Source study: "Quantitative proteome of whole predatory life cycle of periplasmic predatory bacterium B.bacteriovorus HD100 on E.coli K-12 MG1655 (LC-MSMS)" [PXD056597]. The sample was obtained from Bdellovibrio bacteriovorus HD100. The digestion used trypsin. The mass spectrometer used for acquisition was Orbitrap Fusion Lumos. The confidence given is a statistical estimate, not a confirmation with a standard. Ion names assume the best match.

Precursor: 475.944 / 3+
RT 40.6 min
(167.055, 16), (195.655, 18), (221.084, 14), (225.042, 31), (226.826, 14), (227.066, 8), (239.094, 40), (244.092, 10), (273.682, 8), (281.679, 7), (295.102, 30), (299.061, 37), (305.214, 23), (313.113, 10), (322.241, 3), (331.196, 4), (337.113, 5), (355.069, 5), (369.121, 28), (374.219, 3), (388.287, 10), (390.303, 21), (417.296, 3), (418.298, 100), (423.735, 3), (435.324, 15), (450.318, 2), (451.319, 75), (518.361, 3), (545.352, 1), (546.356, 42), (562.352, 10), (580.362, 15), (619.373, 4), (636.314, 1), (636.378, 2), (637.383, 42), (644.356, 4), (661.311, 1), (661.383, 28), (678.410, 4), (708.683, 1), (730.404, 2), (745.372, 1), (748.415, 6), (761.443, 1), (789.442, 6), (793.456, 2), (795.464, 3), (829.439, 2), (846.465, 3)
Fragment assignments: 451.319 -> y1 | 580.362 -> y2 | 637.383 -> y3 | 418.298 -> b1 | 546.356 -> b2 | 661.383 -> b3 | 789.442 -> b4 | 846.465 -> b5 | 562.352 -> y2-H2O | 281.679 -> y2-H2O^2 | 619.373 -> y3-H2O | 748.415 -> y4-NH3 | 374.219 -> y4-H2O^2 | 644.356 -> b3-NH3 | 829.439 -> b5-NH3 | 390.303 -> a1 | 518.361 -> a2 | 761.443 -> a4 | 244.092 -> QD internal | 305.214 -> tag ion
Best match: [+304.2071]-IQDQGEK[+304.2071], firm
PTMs: a TMTpro tag on the N-terminus and a TMTpro tag on K7
Share of listed intensity explained: 56%
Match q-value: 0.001
Taxon: Bdellovibrio bacteriovorus